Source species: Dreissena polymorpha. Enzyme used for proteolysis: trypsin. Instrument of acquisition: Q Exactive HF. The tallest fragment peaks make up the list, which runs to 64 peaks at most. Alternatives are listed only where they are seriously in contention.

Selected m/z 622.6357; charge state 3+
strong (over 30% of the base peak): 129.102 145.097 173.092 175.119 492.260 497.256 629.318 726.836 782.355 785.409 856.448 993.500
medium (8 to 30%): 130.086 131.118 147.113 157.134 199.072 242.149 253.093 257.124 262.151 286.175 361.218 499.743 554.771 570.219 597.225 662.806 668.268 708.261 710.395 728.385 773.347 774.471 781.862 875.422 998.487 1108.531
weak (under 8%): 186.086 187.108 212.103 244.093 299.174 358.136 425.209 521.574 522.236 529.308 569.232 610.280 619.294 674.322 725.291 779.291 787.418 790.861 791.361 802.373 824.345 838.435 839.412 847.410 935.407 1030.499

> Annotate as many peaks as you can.
175.119: y1, 262.151: y2, 361.218: y3, 492.260: y4, 728.385: y6, 785.409: y7, 856.448: y8, 993.500: y9, 497.256: y9 2+, 1108.531: y10, 554.771: y10 2+, 662.806: y12 2+, 726.836: y14 2+, 790.861: y15 2+, 847.410: y16 2+, 173.092: b2, 286.175: b3, 619.294: b13 2+, 838.435: y8-H2O, 839.412: y8-NH3, 781.862: y15-H2O 2+, 782.355: y15-NH3 2+, 145.097: a2, 186.086: int QG, 187.108: int VS, 242.149: int IQ, 253.093: int DH, 257.124: int QGA, 791.361: y15 2+ iso1

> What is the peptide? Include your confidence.
TAIQGASEDHAGVHMVSR
Reliability: near certain, 99%
Competing matches: nothing close

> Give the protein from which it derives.
Vitellogenin domain-containing protein (DPMN_085284, A0A9D3YGL5), residues 57 to 74; the same sequence is also encoded elsewhere (other genes: 1).

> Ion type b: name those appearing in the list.
b2, b3 and b13.

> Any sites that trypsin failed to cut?
Missed sites: 0.

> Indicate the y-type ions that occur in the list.
y1, y2, y3, y4, y6, y7, y8, y9, y10, y12, y14, y15 and y16.